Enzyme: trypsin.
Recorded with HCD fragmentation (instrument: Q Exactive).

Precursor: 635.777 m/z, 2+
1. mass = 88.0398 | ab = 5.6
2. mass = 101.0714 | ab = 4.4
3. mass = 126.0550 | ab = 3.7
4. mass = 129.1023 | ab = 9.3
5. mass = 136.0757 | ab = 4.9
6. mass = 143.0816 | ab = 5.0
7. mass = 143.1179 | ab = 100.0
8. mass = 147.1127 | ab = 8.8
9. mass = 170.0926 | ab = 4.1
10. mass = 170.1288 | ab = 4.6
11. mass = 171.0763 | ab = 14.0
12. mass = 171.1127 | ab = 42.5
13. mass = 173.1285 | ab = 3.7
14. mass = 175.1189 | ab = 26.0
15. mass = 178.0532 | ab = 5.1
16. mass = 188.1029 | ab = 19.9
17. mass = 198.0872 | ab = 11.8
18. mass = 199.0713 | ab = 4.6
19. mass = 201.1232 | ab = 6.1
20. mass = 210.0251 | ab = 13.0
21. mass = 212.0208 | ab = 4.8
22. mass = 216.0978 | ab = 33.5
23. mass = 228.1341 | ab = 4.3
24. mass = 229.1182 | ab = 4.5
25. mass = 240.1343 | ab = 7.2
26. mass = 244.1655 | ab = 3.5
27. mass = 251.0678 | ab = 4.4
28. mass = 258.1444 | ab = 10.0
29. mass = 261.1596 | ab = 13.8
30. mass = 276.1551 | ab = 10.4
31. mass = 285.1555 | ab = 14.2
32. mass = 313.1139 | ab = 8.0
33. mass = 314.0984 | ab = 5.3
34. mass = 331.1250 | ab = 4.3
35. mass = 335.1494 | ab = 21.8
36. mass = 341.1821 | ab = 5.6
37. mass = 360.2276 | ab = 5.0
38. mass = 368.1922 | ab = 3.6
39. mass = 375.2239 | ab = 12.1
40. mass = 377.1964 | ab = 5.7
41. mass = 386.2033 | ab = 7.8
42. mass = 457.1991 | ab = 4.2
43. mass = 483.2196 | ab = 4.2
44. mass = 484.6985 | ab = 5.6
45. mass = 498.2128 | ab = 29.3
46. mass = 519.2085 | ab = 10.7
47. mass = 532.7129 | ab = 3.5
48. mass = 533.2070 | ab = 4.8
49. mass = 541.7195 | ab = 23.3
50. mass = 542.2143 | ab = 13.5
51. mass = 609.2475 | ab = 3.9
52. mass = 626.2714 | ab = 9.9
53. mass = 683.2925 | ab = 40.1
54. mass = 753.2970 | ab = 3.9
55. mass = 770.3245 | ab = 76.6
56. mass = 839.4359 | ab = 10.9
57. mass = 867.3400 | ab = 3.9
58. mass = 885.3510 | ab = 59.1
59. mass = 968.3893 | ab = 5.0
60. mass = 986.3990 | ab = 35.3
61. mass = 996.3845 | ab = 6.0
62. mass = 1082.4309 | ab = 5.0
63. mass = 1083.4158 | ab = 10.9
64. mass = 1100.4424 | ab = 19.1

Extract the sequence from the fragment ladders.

Since the precursor at m/z 635.777 has charge 2+, its neutral mass is 1269.539 Da.

y ions read from the C-terminal end; the starting point is water plus a proton (19.018):
y1 175.1189: +156.1011 = R
y2 335.1494: +160.0305 = C(+57.02)
y3 498.2128: +163.0634 = Y
y4 626.2714: +128.0586 = Q
y5 683.2925: +57.0211 = G
y6 770.3245: +87.0320 = S
y7 885.3510: +115.0265 = D
y8 986.3990: +101.0480 = T
y9 1100.4424: +114.0434 = N
The gap from the last y ion to the whole peptide (MH+) is 170.10, which corresponds to a gap, perhaps A + V, or G + L/I

b series, N-terminal end first, starting from the mass of a proton (1.007):
b2 171.1127: +170.1054 = a gap, perhaps A + V, or G + L/I
b3 285.1555: +114.0428 = N
b4 386.2033: +101.0478 = T

Result: <gap 170.1054>NTDSGQYC(cam)R, incomplete where a mass is shown.

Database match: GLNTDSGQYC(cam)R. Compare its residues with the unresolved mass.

170.1054 = GL (calculated 170.106)
Calculated mass 1269.541 Da; observed 1269.539 Da.

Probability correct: 0.99
Annotation:
- 88.0398: imm(D)
- 101.0714: imm(Q)
- 136.0757: imm(Y)
- 143.1179: a2
- 171.1127: b2
- 175.1189: y1
- 188.1029: int. NT-CO
- 198.0872: int. NT-H2O
- 216.0978: int. NT
- 228.1341: int. LN
- 285.1555: b3
- 313.1139: int. NTD-H2O
- 331.1250: int. NTD
- 335.1494: y2
- 368.1922: b4-H2O
- 386.2033: b4
- 483.2196: b5-H2O
- 484.6985: y8-H2O²⁺
- 498.2128: y3
- 541.7195: y9-H2O²⁺
- 542.2143: y9-NH3²⁺
- 609.2475: y4-NH3
- 626.2714: y4
- 683.2925: y5
- 753.2970: y6-NH3
- 770.3245: y6
- 867.3400: y7-H2O
- 885.3510: y7
- 968.3893: y8-H2O
- 986.3990: y8
- 1082.4309: y9-H2O
- 1083.4158: y9-NH3
- 1100.4424: y9